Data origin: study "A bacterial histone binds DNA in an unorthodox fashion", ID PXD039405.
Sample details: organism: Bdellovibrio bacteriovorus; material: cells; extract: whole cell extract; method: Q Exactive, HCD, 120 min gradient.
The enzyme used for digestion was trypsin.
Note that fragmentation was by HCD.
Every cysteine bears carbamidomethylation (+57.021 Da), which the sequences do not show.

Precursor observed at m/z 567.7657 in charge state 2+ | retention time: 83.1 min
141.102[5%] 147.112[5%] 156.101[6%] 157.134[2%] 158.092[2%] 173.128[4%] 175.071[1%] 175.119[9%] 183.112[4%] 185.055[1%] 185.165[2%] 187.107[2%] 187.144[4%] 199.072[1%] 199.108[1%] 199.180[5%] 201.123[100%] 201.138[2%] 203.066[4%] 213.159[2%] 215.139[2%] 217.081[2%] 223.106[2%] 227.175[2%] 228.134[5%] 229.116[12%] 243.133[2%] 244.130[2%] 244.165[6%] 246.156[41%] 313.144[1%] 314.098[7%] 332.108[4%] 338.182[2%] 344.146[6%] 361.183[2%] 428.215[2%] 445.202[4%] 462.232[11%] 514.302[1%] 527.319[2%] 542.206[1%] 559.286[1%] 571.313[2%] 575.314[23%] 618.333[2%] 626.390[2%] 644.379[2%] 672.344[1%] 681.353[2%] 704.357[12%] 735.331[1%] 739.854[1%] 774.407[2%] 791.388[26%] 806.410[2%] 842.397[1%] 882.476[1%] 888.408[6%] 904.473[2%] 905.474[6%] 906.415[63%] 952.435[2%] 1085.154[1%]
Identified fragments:
mz,ion
175.119,y1 +R
246.156,y2 +A
361.183,y3 +D
462.232,y4 +T
575.314,y5 +I
704.357,y6 +E
791.388,y7 +S
906.415,y8 +D
229.116,b2 +DI
344.146,b3 +D
158.092,y1-NH3
445.202,y4-NH3
888.408,y8-H2O
542.206,b5-H2O
201.123,a2
175.071,internal DS-CO
185.055,internal DS-H2O
187.144,internal IT-CO
199.072,internal SE-H2O
203.066,internal DS
215.139,internal IT
217.081,internal SE
243.133,internal EI
314.098,internal DSE-H2O
332.108,internal DSE
Best hit: DIDSEITDAR 0.99
Mods: none | Chemical formula: C45H75N13O21 | Precursor error: -2.8 ppm | Share of listed intensity explained: 78% | Source protein: Uncharacterized protein (B9G79_04265, A0A1Z3N5Z1) | Observed mass: 1133.517 Da | Order not shown by the fragments: D1-I2